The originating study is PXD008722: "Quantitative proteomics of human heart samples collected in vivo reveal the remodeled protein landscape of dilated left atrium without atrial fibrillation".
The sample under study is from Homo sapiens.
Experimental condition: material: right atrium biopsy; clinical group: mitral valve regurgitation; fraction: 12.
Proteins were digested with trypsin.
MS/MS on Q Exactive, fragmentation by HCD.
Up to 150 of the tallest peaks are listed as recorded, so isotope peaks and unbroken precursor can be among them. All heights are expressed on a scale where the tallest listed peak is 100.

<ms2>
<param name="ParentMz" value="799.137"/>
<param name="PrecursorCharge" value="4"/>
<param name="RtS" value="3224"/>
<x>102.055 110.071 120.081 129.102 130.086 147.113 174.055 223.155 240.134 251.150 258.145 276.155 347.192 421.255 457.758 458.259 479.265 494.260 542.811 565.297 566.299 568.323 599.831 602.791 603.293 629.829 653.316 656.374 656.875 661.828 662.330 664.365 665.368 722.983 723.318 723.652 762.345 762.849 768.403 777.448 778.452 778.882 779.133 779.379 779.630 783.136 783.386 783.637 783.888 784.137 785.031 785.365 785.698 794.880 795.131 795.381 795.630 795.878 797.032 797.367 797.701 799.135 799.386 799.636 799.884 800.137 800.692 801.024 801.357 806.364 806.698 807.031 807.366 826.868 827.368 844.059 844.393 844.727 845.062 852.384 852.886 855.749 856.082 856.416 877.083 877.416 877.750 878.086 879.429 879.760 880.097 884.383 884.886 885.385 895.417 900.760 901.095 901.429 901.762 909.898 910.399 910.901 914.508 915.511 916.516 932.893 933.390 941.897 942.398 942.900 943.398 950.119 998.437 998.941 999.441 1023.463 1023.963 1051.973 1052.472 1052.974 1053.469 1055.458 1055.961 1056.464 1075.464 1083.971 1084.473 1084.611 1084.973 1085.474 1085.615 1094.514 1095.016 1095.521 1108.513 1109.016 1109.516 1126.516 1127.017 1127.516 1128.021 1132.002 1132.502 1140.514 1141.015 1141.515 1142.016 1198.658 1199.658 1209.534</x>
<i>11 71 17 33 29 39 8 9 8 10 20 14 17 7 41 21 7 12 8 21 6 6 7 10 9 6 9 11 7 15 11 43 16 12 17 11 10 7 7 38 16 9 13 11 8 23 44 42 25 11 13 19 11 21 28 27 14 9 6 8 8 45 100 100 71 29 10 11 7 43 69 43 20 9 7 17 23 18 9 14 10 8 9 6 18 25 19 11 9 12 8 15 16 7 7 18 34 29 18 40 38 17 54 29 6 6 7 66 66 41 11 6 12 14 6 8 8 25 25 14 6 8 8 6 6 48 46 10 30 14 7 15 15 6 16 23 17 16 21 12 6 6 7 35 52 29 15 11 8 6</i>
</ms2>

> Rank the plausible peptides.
{"RLRPEEM(ox)FETW(diox)EDDLNGIHIVAFAEK": 0.90}

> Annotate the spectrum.
102.055 (imm E) | 110.071 (imm H) | 120.081 (imm F) | 129.102 (y1-H2O) | 130.086 (y1-NH3) | 147.113 (y1) | 223.155 (internal-IH-CO) | 251.150 (internal-IH) | 258.145 (y2-H2O) | 276.155 (y2) | 347.192 (y3) | 421.255 (internal-GIHI) | 457.758 (y8++) | 458.259 (y8++ isotope) | 494.260 (y4) | 542.811 (y10++) | 565.297 (y5) | 566.299 (y5 isotope) | 599.831 (y11++) | 602.791 (b9++) | 603.293 (b9++ isotope) | 653.316 (b10++) | 656.374 (y12++) | 656.875 (y12++ isotope) | 664.365 (y6) | 665.368 (y6 isotope) | 722.983 (b17+++) | 723.318 (b17+++ isotope) | 723.652 (b17+++ 2nd isotope) | 762.345 (b11++) | 762.849 (b11++ isotope) | 777.448 (y7) | 778.452 (y7 isotope) | 783.136 (prec-CH4SO++++) | 783.386 (prec-CH4SO++++ isotope) | 783.637 (prec-CH4SO++++ 2nd isotope) | 783.888 (prec-CH4SO++++ 3rd isotope) | 794.880 (prec-NH3++++) | 795.131 (prec-NH3++++ isotope) | 795.381 (prec-NH3++++ 2nd isotope) | 795.630 (prec-NH3++++ 3rd isotope) | 799.135 (prec++++) | 799.386 (prec++++ isotope) | 799.636 (prec++++ 2nd isotope) | 799.884 (prec++++ 3rd isotope) | 806.364 (b19+++) | 806.698 (b19+++ isotope) | 807.031 (b19+++ 2nd isotope) | 807.366 (b19+++ 3rd isotope) | 826.868 (b12++) | 827.368 (b12++ isotope) | 844.059 (b20+++) | 844.393 (b20+++ isotope) | 844.727 (b20+++ 2nd isotope) | 845.062 (b20+++ 3rd isotope) | 877.083 (b21+++) | 877.416 (b21+++ isotope) | 877.750 (b21+++ 2nd isotope) | 878.086 (b21+++ 3rd isotope) | 884.383 (b13++) | 884.886 (b13++ isotope) | 885.385 (b13++ 2nd isotope) | 900.760 (b22+++) | 901.095 (b22+++ isotope) | 901.429 (b22+++ 2nd isotope) | 901.762 (b22+++ 3rd isotope) | 914.508 (y8) | 915.511 (y8 isotope) | 916.516 (y8 2nd isotope) | 932.893 (b14-H2O++) | 933.390 (b14-H2O++ isotope) | 941.897 (b14++) | 942.398 (b14++ isotope) | 942.900 (b14++ 2nd isotope) | 943.398 (b14++ 3rd isotope) | 998.437 (b15++) | 998.941 (b15++ isotope) | 999.441 (b15++ 2nd isotope) | 1055.458 (b16++) | 1055.961 (b16++ isotope) | 1056.464 (b16++ 2nd isotope) | 1075.464 (b17-NH3++) | 1083.971 (b17++) | 1084.473 (b17++ isotope) | 1084.611 (y10) | 1084.973 (b17++ 2nd isotope) | 1085.474 (b17++ 3rd isotope) | 1085.615 (y10 isotope) | 1132.002 (b18-NH3++) | 1132.502 (b18-NH3++ isotope) | 1140.514 (b18++) | 1141.015 (b18++ isotope) | 1141.515 (b18++ 2nd isotope) | 1142.016 (b18++ 3rd isotope) | 1198.658 (y11) | 1199.658 (y11 isotope)

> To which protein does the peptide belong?
Calsequestrin-2 (CASQ2, O14958), residues 251 to 276.